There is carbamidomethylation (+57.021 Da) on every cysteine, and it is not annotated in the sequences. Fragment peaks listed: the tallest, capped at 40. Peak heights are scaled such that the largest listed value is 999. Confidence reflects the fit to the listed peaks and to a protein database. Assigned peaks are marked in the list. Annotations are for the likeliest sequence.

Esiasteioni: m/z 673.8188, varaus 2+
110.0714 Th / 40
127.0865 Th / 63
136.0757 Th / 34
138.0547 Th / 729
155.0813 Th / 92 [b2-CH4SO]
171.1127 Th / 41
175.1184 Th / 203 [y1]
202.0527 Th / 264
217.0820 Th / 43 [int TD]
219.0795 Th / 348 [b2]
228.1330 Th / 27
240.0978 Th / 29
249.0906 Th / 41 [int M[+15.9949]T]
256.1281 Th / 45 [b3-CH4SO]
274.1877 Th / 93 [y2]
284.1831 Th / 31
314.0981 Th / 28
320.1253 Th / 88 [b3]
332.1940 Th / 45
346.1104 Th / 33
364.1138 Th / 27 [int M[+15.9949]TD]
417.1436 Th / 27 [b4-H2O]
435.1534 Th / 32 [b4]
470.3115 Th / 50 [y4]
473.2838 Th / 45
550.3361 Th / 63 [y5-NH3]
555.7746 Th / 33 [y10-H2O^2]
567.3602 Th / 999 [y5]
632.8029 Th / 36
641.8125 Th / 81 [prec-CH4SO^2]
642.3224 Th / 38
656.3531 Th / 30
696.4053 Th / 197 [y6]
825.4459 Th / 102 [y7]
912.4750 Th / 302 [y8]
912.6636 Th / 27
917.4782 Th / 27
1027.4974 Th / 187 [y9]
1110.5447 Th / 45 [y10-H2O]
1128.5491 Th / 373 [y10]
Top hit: AM[+15.9949]TDSEEPPVVR (0.99)
Modifications: oxidation on M2 | Molecular formula: C55H91N15O22S | Monoisotopic mass: 1345.6184 Da | Explained intensity: 69% | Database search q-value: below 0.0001 | Residues whose order the peaks leave open: A1-M2, P9-V10

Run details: Proteolytic enzyme: trypsin. Tandem mass spectra were obtained on Q Exactive by means of HCD fragmentation.